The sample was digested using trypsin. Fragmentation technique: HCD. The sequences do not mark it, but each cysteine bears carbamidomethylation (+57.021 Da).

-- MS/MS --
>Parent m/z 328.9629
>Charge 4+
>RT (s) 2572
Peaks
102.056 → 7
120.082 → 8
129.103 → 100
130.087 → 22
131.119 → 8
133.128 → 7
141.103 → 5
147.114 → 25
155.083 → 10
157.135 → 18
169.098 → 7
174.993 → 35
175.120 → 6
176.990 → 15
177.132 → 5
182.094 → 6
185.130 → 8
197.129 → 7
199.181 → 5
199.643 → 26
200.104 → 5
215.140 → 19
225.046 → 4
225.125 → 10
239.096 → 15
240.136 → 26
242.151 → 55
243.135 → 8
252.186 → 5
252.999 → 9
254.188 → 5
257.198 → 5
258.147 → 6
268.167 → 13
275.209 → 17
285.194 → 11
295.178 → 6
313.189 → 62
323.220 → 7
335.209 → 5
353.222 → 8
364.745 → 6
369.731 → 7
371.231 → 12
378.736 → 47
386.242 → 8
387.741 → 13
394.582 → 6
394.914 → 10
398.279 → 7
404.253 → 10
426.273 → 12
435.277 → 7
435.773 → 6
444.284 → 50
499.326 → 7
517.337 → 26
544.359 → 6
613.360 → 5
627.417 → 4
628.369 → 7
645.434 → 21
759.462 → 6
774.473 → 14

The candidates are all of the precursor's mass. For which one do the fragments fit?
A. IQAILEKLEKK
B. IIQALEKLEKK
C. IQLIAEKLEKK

Pick A, IQAILEKLEKK.

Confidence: almost certain
Assignments: 102.06 is E immonium; 129.10 is y1-H2O; 130.09 is y1-NH3; 147.11 is y1; 157.14 is int(AI-CO); 185.13 is int(AI); 200.10 is int(QA); 215.14 is int(LE-CO); 225.13 is b2-NH3; 240.14 is int(EK-H2O); 242.15 is b2; 243.14 is int(LE); 257.20 is y2-H2O; 258.15 is int(EK); 275.21 is y2; 285.19 is a3; 295.18 is b3-H2O; 313.19 is b3; 323.22 is y5++; 353.22 is int(LEK-H2O); 371.23 is int(LEK); 378.74 is y6-H2O++; 386.24 is y3-H2O; 387.74 is y6++; 398.28 is a4; 404.25 is y3; 426.27 is b4; 435.28 is y7-H2O++; 435.77 is y7-NH3++; 444.28 is y7++; 499.33 is y4-H2O; 517.34 is y4; 627.42 is y5-H2O; 645.43 is y5; 774.47 is y6